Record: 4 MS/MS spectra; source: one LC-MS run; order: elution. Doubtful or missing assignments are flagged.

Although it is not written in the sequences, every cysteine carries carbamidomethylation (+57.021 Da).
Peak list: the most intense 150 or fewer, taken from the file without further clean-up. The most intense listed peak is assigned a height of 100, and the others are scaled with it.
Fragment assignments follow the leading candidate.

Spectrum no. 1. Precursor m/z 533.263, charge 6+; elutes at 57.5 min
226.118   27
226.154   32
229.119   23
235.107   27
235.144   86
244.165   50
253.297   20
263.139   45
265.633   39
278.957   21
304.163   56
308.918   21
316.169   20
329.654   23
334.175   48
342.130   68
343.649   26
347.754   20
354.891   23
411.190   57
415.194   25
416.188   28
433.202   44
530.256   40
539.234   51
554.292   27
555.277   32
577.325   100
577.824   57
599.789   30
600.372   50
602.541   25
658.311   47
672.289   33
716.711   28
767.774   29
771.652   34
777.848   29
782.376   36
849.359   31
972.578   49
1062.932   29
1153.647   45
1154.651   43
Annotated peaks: {"226.12": "int. GAP", "265.63": "y4(2+)", "304.16": "y2", "329.65": "y6(2+)", "415.19": "y3-H2O", "433.20": "y3", "530.26": "y4", "539.23": "b9(2+)", "658.31": "y6", "849.36": "b7"}
Hits:
  YGGRDYHLDEFEANKILHQHLGAPEER	possible

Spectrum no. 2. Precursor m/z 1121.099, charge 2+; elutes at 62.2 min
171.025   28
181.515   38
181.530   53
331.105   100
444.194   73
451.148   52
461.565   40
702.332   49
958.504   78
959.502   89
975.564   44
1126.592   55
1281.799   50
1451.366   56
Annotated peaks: {"331.11": "b3", "444.19": "b4", "958.50": "y8", "959.50": "y8+i", "975.56": "y18-H2O(2+)"}
Hits:
  (ac)-ACGLVASNLNLKPGECLKVR	possible

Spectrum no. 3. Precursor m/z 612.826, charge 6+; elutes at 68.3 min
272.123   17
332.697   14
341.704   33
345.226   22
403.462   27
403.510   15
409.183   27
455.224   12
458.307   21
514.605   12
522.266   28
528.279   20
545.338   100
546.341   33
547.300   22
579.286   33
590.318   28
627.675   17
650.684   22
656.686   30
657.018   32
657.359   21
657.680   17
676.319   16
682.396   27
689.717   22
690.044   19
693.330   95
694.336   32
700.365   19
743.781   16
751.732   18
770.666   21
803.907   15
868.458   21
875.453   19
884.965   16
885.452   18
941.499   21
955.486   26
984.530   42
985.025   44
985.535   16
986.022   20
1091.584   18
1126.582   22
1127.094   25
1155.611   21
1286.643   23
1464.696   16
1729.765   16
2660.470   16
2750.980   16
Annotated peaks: {"272.12": "int. VGD", "332.70": "y6-H2O(2+)", "341.70": "y6(2+)", "345.23": "y3", "409.18": "b4", "458.31": "y4", "522.27": "b5", "545.34": "y5", "546.34": "y5+i", "579.29": "b6", "627.68": "y17(3+)", "656.69": "y18(3+)", "657.02": "y18(3+)+i", "657.36": "y18(3+)+2i", "682.40": "y6", "689.72": "y19(3+)", "693.33": "b7", "694.34": "b7+i", "868.46": "y8", "875.45": "y16-H2O(2+)", "955.49": "y9", "984.53": "y18(2+)", "985.03": "y18(2+)+i", "985.54": "y18(2+)+2i", "1126.58": "y21(2+)", "1155.61": "y11"}
Hits:
  HVGDLGNVTAGKDGVANVSIEDRVISLSGEHSIIGR	probable
Modified residues: none | Molecular formula: C155H259N49O54 | Calculated monoisotopic mass: 3670.9027 Da | Cleavages seen: 15 of 35 | Residues whose order the peaks leave open: H1-D4, V8-V15, A16-N17, I20-I25, S26-L27, G29-E30, I34-R36

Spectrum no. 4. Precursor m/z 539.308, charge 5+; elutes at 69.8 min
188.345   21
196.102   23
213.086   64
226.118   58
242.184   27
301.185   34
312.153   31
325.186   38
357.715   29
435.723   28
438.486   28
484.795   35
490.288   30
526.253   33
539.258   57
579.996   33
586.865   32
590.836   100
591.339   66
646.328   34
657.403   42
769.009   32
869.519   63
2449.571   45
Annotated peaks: {"242.18": "b2", "301.19": "y3", "312.15": "int. PDV", "325.19": "int. PQV", "484.80": "y9(2+)", "590.84": "y11(2+)", "591.34": "y11(2+)+i", "869.52": "y8"}
Hits:
  IKAPSFSVSAPQVSIPDVNVNLKGPK	possible

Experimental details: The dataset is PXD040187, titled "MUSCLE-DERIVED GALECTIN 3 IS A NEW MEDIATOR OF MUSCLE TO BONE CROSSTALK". The biological source of the sample is Mus musculus. The study asks whether galectin-3 released by differentiating or mechanically strained muscle cells acts as a myokine that impairs osteoblast differentiation. Proteomics covered secretomes of differentiating C2C12 myoblasts and lysates of MC-3T3 osteoblast progenitors differentiated for 0 or 3 days with or without recombinant galectin-3. Proteolysis: trypsin. Acquisition was done on Q Exactive.